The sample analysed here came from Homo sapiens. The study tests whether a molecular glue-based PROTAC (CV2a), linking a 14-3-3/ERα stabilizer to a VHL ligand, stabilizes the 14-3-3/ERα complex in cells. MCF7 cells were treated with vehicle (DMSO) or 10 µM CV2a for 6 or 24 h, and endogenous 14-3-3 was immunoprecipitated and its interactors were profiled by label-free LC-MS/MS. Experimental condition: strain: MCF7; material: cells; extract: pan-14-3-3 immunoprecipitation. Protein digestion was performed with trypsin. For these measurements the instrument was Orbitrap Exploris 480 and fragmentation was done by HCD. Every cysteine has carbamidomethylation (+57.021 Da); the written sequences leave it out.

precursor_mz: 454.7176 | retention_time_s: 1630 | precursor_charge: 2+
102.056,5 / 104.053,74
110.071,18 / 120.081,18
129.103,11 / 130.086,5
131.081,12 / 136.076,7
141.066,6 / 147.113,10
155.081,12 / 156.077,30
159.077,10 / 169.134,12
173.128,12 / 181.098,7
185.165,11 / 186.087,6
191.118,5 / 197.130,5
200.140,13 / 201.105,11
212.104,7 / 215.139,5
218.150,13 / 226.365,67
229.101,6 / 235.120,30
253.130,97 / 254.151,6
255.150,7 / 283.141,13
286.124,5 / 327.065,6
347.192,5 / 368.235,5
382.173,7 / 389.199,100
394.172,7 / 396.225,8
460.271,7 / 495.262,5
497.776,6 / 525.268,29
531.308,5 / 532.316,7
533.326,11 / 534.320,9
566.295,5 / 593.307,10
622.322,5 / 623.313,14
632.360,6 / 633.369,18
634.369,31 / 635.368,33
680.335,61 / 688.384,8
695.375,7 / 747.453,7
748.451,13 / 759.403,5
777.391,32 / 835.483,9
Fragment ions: y1+ 156.077, y2+ 253.130, y3+ 382.173, y4+ 495.262, y5+ 566.295, y6+ 623.313, y7+ 680.335, y8+ 777.391, y8++ 389.199, b2+ 229.101, b3+ 286.124, y2-H2O+ 235.120, a2+ 201.105, int(PG) 155.081, int(GGA) 186.087, int(PGG) 212.104, int(PGGA) 283.141, int(PGGAL) 396.225, int(PGGALE) 525.268, E immonium 102.056, M immonium 104.053, H immonium 110.071
Rank 1: MPGGALEPH [99%]
Monoisotopic mass: 907.4222 Da
Mass error: -1.7 ppm
Intensity explained: 55%
Bonds covered: 8 of 8
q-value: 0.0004
Protein's organism: Homo sapiens
Measured neutral mass: 907.421 Da
Cleavage: one end was not made by the enzyme